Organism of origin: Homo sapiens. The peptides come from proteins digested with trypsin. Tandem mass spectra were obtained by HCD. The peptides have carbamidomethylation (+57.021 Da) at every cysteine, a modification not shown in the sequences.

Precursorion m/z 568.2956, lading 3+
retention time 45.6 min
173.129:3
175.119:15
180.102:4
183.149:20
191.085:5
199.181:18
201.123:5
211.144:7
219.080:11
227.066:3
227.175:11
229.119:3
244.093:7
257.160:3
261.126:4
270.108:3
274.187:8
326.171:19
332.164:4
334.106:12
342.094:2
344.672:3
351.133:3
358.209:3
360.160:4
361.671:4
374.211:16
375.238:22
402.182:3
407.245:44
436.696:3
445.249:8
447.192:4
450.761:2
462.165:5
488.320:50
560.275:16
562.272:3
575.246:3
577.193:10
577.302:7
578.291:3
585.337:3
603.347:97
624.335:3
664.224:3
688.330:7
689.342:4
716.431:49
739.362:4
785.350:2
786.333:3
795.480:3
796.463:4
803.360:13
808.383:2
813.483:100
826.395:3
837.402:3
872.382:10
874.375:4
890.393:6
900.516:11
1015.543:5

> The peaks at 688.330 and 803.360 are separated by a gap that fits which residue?
The interval measures 115.030 and matches aspartate (D), residue mass 115.027.

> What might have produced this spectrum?
LLM[Oxidation]ADQDSPLDLTVR
Estimated probability: 0.99

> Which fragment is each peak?
- 173.129: int. TV-CO
- 175.119: y_1+
- 183.149: int. PL-CO
- 191.085: int. M[Oxidation]A-CO
- 199.181: a_2+
- 201.123: int. TV
- 211.144: int. PL
- 219.080: int. M[Oxidation]A
- 227.175: b_2+
- 229.119: int. LD
- 244.093: int. DQ
- 257.160: y_2-NH3+
- 261.126: int. LM[Oxidation]
- 274.187: y_2+
- 326.171: int. PLD
- 332.164: int. LM[Oxidation]A
- 334.106: int. M[Oxidation]AD
- 358.209: y_3-NH3+
- 374.211: b_3+
- 375.238: y_3+
- 407.245: y_7++
- 445.249: b_4+
- 447.192: int. LM[Oxidation]AD
- 450.761: y_8++
- 462.165: int. M[Oxidation]ADQ
- 488.320: y_4+
- 560.275: b_5+
- 585.337: y_5-H2O+
- 603.347: y_5+
- 624.335: b_6-CH4SO+
- 688.330: b_6+
- 716.431: y_6+
- 739.362: b_7-CH4SO+
- 785.350: b_7-H2O+
- 786.333: b_7-NH3+
- 795.480: y_7-H2O+
- 796.463: y_7-NH3+
- 803.360: b_7+
- 813.483: y_7+
- 826.395: b_8-CH4SO+
- 872.382: b_8-H2O+
- 890.393: b_8+
- 900.516: y_8+
- 1015.543: y_9+

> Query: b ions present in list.
b2, b3, b4, b5, b6, b7 and b8.